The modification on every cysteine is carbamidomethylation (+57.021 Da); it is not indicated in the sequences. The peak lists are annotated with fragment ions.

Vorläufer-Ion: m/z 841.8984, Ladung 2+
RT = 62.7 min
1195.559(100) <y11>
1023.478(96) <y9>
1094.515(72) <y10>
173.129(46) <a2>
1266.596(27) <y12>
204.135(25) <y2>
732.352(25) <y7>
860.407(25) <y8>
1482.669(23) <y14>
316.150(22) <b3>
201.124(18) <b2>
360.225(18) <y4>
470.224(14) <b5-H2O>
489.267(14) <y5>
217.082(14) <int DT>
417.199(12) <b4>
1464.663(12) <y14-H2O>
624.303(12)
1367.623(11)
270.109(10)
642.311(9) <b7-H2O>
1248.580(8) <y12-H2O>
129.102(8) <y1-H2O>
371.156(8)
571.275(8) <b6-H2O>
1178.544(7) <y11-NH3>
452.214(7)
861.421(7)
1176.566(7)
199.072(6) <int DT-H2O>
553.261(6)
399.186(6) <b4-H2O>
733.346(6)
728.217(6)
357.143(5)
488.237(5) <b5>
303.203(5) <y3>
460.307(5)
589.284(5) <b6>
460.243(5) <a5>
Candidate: SIDTATAYQNEEGVGK (prob. 0.99)
Calculated monoisotopic mass: 1681.7795 Da
Share of listed intensity explained: 88%
Bond coverage: 12 of 15
Observed mass: 1681.782 Da
Order not fixed by the main ion series: S1-I2, N10-E11, G15-K16

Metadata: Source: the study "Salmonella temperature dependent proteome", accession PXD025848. The sample was obtained from Salmonella enterica subsp. enterica serovar Typhimurium str. 14028S. Sample conditions: strain: 14028s (NCTC 12023); genotype: wild type; material: whole cell lysate; treatment: growth temperature 20 °C; medium: LB medium. Protease: trypsin. Data acquired on Q Exactive.